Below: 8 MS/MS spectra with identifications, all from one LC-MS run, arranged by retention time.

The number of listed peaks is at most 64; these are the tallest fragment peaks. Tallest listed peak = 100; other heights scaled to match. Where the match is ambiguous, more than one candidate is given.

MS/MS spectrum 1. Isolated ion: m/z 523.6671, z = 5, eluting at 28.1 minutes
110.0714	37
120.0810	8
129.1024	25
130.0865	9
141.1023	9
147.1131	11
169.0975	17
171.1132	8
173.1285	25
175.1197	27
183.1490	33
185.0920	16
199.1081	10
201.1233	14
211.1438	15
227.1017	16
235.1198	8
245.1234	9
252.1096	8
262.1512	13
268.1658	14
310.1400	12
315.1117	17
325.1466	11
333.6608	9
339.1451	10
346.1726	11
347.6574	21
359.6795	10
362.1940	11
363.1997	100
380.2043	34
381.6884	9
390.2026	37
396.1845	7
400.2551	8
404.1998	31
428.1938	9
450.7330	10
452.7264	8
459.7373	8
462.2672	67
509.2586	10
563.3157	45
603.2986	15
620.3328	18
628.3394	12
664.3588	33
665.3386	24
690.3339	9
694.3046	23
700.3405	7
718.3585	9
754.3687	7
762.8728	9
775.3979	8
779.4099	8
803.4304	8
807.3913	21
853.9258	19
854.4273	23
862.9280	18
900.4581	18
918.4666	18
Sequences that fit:
1) KNHPGC(+57.02)IPLEGPHSISPETTVTSR [0.99]
Assignments: 175.1197 [y1], 262.1512 [y2], 363.1997 [y3], 462.2672 [y4], 563.3157 [y5], 664.3588 [y6], 380.2043 [b3], 694.3046 [b6], 347.6574 [b6 2+], 807.3913 [b7], 404.1998 [b7 2+], 452.7264 [b8 2+], 762.8728 [b14 2+], 862.9280 [b16 2+], 718.3585 [b20 3+], 245.1234 [y2-NH3], 346.1726 [y3-NH3], 775.3979 [y7-H2O], 362.1940 [b3-H2O], 339.1451 [b6-NH3 2+], 754.3687 [b14-NH3 2+], 853.9258 [b16-H2O 2+], 854.4273 [b16-NH3 2+], 173.1285 [int SI-CO], 183.1490 [int IP-CO], 185.0920 [int SP], 199.1081 [int PE-CO], 201.1233 [int SI], 211.1438 [int IP], 227.1017 [int PE], 235.1198 [int HP], 252.1096 [int NH], 315.1117 [int PGC(+57.02)], 428.1938 [int PGC(+57.02)I], 110.0714 [H immonium]

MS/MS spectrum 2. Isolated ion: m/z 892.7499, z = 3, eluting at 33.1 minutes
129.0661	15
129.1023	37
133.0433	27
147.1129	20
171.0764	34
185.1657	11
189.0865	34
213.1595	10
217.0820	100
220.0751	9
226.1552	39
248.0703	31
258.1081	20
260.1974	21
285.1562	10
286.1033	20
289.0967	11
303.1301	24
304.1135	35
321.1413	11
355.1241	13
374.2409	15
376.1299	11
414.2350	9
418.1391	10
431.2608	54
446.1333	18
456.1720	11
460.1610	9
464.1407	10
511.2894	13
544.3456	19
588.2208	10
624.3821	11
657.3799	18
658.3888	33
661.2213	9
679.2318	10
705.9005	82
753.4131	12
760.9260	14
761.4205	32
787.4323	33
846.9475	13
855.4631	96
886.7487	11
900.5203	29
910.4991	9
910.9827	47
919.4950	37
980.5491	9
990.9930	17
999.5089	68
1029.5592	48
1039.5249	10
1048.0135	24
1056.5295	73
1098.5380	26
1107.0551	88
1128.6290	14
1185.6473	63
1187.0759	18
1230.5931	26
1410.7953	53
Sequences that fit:
1) TDSC(+57.02)TNC(+57.02)QGNQPKGVEIENLGNLK [0.99]
Assignments: 147.1129 [y1], 260.1974 [y2], 374.2409 [y3], 431.2608 [y4], 544.3456 [y5], 658.3888 [y6], 787.4323 [y7], 900.5203 [y8], 1029.5592 [y9], 1128.6290 [y10], 1185.6473 [y11], 657.3799 [y12 2+], 1410.7953 [y13], 705.9005 [y13 2+], 855.4631 [y16 2+], 919.4950 [y17 2+], 999.5089 [y18 2+], 1056.5295 [y19 2+], 1107.0551 [y20 2+], 1187.0759 [y21 2+], 1230.5931 [y22 2+], 217.0820 [b2], 304.1135 [b3], 464.1407 [b4], 679.2318 [b6], 129.1023 [y1-H2O], 414.2350 [y4-NH3], 760.9260 [y14-H2O 2+], 761.4205 [y14-NH3 2+], 846.9475 [y16-NH3 2+], 910.9827 [y17-NH3 2+], 990.9930 [y18-NH3 2+], 1048.0135 [y19-NH3 2+], 1098.5380 [y20-NH3 2+], 286.1033 [b3-H2O], 446.1333 [b4-H2O], 661.2213 [b6-H2O], 189.0865 [a2], 886.7487 [precursor-H2O 3+], 220.0751 [int SC(+57.02)-CO], 226.1552 [int PK], 248.0703 [int SC(+57.02)], 285.1562 [int NLG], 289.0967 [int C(+57.02)Q], 376.1299 [int C(+57.02)TN], 460.1610 [int NC(+57.02)QG], 511.2894 [int PKGVE], 133.0433 [C(cam) immonium]

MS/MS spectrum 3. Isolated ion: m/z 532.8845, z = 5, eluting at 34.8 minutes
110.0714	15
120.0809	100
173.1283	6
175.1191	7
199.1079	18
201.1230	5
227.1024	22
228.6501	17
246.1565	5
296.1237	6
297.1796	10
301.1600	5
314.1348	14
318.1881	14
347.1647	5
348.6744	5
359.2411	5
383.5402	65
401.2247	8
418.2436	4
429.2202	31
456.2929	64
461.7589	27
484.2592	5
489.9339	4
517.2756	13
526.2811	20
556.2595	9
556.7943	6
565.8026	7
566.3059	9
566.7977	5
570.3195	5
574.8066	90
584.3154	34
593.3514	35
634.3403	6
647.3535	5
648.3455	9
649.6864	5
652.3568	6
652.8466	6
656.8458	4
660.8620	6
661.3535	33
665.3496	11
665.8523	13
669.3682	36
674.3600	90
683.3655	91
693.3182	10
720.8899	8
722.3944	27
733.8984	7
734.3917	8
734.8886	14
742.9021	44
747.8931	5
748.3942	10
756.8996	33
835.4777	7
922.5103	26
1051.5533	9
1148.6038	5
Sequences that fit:
1) RGSQPSTPRLSPTFPESIEHPLAR [0.99]
Assignments: 175.1191 [y1], 246.1565 [y2], 359.2411 [y3], 456.2929 [y4], 228.6501 [y4 2+], 593.3514 [y5], 297.1796 [y5 2+], 722.3944 [y6], 835.4777 [y7], 418.2436 [y7 2+], 922.5103 [y8], 461.7589 [y8 2+], 1051.5533 [y9], 1148.6038 [y10], 574.8066 [y10 2+], 383.5402 [y10 3+], 648.3455 [y11 2+], 649.6864 [y17 3+], 301.1600 [b3], 429.2202 [b4], 484.2592 [b9 2+], 584.3154 [b11 2+], 683.3655 [b13 2+], 756.8996 [b14 2+], 517.2756 [y9-H2O 2+], 565.8026 [y10-H2O 2+], 348.6744 [b7-H2O 2+], 674.3600 [b13-H2O 2+], 747.8931 [b14-H2O 2+], 401.2247 [a4], 665.8523 [precursor 4+], 173.1283 [int LS-CO], 199.1079 [int TP], 201.1230 [int LS], 227.1024 [int PE], 296.1237 [int PES-H2O], 314.1348 [int PES], 556.2595 [int PESIE], 693.3182 [int PESIEH], 110.0714 [H immonium], 120.0809 [F immonium], 566.3059 [y10-H2O 2+ 13C]

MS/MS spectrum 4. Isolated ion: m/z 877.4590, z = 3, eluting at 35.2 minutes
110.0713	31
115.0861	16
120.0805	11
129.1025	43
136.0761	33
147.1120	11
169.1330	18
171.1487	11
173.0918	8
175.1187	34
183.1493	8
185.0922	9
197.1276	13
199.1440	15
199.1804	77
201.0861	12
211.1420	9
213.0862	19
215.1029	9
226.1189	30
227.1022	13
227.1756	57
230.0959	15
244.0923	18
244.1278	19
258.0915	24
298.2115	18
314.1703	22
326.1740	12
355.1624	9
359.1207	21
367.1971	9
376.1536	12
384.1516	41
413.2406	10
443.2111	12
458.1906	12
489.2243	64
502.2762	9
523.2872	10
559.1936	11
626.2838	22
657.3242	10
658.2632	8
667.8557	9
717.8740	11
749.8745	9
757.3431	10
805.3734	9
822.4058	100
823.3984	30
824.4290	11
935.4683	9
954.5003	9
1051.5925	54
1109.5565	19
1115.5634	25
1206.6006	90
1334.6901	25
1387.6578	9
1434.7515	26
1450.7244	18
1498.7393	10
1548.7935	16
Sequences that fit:
1) LLAENEDVVVVDKPSSIPVHPC(+57.02)GR [0.90]
Assignments: 175.1187 [y1], 489.2243 [y4], 626.2838 [y5], 822.4058 [y7], 1109.5565 [y10], 1206.6006 [y11], 1334.6901 [y12], 667.8557 [y12 2+], 1548.7935 [y14], 824.4290 [y15 2+], 227.1756 [b2], 298.2115 [b3], 805.3734 [y7-NH3], 523.2872 [b5-H2O], 199.1804 [a2], 169.1330 [int PV-CO], 171.1487 [int VV-CO], 173.0918 [int AE-CO], 183.1493 [int IP-CO], 185.0922 [int PS], 197.1276 [int PV], 199.1440 [int VV], 201.0861 [int AE], 211.1420 [int IP], 215.1029 [int DV], 230.0959 [int PC(+57.02)-CO], 244.0923 [int EN], 244.1278 [int DK], 258.0915 [int PC(+57.02)], 314.1703 [int LAE], 359.1207 [int NED], 413.2406 [int DVVV], 443.2111 [int EDVV], 458.1906 [int NEDV], 110.0713 [H immonium]

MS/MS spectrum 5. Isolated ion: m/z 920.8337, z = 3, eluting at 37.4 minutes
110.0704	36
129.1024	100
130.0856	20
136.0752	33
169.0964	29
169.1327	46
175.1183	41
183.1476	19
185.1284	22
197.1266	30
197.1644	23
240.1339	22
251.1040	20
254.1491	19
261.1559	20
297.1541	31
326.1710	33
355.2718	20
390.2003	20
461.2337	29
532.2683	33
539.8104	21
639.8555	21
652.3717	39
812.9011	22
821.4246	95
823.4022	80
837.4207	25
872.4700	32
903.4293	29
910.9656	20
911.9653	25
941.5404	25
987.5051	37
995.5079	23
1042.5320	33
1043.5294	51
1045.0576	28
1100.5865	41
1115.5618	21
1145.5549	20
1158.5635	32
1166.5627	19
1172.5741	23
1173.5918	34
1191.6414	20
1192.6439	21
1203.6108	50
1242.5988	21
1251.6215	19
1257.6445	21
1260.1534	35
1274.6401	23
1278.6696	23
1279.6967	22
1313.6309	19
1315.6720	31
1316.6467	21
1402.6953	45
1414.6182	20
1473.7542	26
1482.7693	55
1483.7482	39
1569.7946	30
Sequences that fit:
1) KLISTMPGIHLSPEQQQQQLQSLR [0.90]
Assignments: 175.1183 [y1], 1482.7693 [y12], 1569.7946 [y13], 995.5079 [y17 2+], 1203.6108 [y21 2+], 1260.1534 [y22 2+], 355.2718 [b3], 941.5404 [b9], 539.8104 [b10 2+], 639.8555 [b12 2+], 1100.5865 [y19-H2O 2+], 1251.6215 [y22-NH3 2+], 169.1327 [b3-H2O 2+], 872.4700 [b16-NH3 2+], 110.0704 [H immonium]

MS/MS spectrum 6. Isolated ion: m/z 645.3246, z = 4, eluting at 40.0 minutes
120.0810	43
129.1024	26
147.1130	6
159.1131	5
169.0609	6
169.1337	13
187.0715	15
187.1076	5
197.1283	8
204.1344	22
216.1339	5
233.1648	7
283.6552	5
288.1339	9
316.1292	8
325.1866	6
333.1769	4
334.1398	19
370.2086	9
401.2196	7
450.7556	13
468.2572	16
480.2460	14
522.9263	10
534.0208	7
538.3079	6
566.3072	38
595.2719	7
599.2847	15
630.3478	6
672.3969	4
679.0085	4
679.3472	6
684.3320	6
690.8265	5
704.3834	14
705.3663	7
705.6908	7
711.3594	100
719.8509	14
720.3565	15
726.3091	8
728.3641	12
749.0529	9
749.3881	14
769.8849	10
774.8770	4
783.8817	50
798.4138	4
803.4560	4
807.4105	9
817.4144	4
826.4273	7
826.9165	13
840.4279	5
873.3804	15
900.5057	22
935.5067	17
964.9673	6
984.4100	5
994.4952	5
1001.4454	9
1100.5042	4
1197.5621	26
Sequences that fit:
1) EGFLPSRGPAPGSKPVQFMDFEGK [0.99]
Assignments: 147.1130 [y1], 204.1344 [y2], 333.1769 [y3], 480.2460 [y4], 595.2719 [y5], 726.3091 [y6], 873.3804 [y7], 1001.4454 [y8], 1100.5042 [y9], 1197.5621 [y10], 599.2847 [y10 2+], 783.8817 [y14 2+], 522.9263 [y14 3+], 679.0085 [y19 3+], 711.3594 [y20 3+], 749.0529 [y21 3+], 187.0715 [b2], 334.1398 [b3], 129.1024 [y1-H2O], 187.1076 [y2-NH3], 984.4100 [y8-NH3], 774.8770 [y14-H2O 2+], 169.0609 [b2-H2O], 316.1292 [b3-H2O], 826.4273 [b8-H2O], 169.1337 [int PV-CO], 197.1283 [int PV], 216.1339 [int SK], 325.1866 [int PVQ], 370.2086 [int PGSK], 566.3072 [int PSRGPA], 120.0810 [F immonium], 679.3472 [y19 3+ 13C], 749.3881 [y21 3+ 13C]

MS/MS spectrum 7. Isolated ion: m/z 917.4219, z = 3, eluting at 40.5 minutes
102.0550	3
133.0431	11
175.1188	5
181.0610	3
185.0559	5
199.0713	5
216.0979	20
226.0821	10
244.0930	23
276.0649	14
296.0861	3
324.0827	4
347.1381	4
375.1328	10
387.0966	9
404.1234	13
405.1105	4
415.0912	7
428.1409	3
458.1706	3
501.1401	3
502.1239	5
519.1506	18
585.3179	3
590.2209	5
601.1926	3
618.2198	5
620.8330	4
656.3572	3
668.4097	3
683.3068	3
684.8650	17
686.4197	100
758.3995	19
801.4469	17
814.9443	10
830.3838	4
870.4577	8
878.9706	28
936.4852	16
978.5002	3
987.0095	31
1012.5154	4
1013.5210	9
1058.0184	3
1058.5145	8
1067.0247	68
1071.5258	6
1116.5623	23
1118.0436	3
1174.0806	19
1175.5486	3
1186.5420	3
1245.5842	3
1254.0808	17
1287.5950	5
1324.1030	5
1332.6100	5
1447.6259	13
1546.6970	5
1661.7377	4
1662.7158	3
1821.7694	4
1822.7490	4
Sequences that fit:
1) NEC(+57.02)DVC(+57.02)TDQLFGAARPDDPTLISR [0.99]
Assignments: 175.1188 [y1], 686.4197 [y6], 801.4469 [y7], 1013.5210 [y9], 585.3179 [y10 2+], 620.8330 [y11 2+], 656.3572 [y12 2+], 684.8650 [y13 2+], 758.3995 [y14 2+], 814.9443 [y15 2+], 878.9706 [y16 2+], 936.4852 [y17 2+], 987.0095 [y18 2+], 1067.0247 [y19 2+], 1116.5623 [y20 2+], 1174.0806 [y21 2+], 1254.0808 [y22 2+], 244.0930 [b2], 404.1234 [b3], 519.1506 [b4], 618.2198 [b5], 668.4097 [y6-H2O], 870.4577 [y16-NH3 2+], 978.5002 [y18-NH3 2+], 1058.0184 [y19-H2O 2+], 1058.5145 [y19-NH3 2+], 1245.5842 [y22-NH3 2+], 226.0821 [b2-H2O], 387.0966 [b3-NH3], 501.1401 [b4-H2O], 502.1239 [b4-NH3], 601.1926 [b5-NH3], 216.0979 [a2], 590.2209 [a5], 276.0649 [int C(+57.02)D], 375.1328 [int C(+57.02)DV], 405.1105 [int EC(+57.02)D], 102.0550 [E immonium], 133.0431 [C(cam) immonium]

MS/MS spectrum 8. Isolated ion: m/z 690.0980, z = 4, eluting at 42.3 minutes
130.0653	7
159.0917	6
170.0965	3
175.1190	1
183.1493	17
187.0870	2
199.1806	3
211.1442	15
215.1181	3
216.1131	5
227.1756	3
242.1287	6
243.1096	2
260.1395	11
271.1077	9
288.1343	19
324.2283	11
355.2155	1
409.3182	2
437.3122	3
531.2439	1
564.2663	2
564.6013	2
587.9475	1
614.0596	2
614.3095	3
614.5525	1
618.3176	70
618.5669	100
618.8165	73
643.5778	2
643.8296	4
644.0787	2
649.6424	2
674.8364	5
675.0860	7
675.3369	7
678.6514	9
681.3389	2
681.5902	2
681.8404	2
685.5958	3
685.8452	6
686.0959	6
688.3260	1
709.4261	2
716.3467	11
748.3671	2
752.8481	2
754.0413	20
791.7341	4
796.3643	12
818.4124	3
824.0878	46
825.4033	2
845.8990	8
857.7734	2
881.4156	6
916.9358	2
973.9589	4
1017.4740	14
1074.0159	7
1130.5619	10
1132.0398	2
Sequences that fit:
1) WTPILISNAAVSEEEREAEKEAER [0.99]
Assignments: 175.1190 [y1], 688.3260 [y11 2+], 752.8481 [y12 2+], 796.3643 [y13 2+], 531.2439 [y13 3+], 845.8990 [y14 2+], 564.2663 [y14 3+], 881.4156 [y15 2+], 587.9475 [y15 3+], 916.9358 [y16 2+], 973.9589 [y17 2+], 649.6424 [y17 3+], 1017.4740 [y18 2+], 678.6514 [y18 3+], 1074.0159 [y19 2+], 716.3467 [y19 3+], 1130.5619 [y20 2+], 754.0413 [y20 3+], 791.7341 [y21 3+], 824.0878 [y22 3+], 618.3176 [y22 4+], 857.7734 [y23 3+], 643.5778 [y23 4+], 288.1343 [b2], 260.1395 [a2], 685.5958 [precursor-H2O 4+], 685.8452 [precursor-NH3 4+], 324.2283 [int PIL], 437.3122 [int PILI], 159.0917 [W immonium], 564.6013 [y14 3+ 13C], 618.5669 [y22 4+ 13C], 618.8165 [y22 4+ 13C2], 643.8296 [y23 4+ 13C], 644.0787 [y23 4+ 13C2], 686.0959 [precursor-NH3 4+ 13C]

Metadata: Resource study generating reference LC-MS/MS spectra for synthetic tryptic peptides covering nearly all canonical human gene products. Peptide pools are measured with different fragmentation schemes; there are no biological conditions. Sample conditions: run type: standard. Method used for fragmentation: HCD. Origin: chemical peptide synthesis.